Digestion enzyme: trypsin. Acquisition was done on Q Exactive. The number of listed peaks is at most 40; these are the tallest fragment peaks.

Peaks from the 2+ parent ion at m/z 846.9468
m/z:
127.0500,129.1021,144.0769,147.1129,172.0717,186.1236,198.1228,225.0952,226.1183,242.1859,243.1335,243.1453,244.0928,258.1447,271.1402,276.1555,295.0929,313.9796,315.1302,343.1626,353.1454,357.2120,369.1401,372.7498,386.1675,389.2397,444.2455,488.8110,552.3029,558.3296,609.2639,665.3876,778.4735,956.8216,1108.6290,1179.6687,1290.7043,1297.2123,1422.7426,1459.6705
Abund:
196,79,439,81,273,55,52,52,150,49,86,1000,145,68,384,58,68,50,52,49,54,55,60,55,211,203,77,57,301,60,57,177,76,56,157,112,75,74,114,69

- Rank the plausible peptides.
  [Carbamidomethyl]-NVDQASGSVLLYLEK
Reliability: fairly confident, 85%

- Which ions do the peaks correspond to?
  a2: 243.1453
a1: 144.0769
b2: 271.1402
y4: 552.3029
b1: 172.0717
b3: 386.1675
y3: 389.2397
y5: 665.3876
y10: 1108.6290
internal-DQ: 244.0928
y13: 1422.7426
y11: 1179.6687
internal-LE: 243.1335
y1: 147.1129
y1-H2O: 129.1021
y6: 778.4735
y12-NH3: 1290.7043
y2-H2O: 258.1447
b3-NH3: 369.1401
y2: 276.1555
internal-GSVL: 357.2120
internal-DQA: 315.1302
internal-VDQ: 343.1626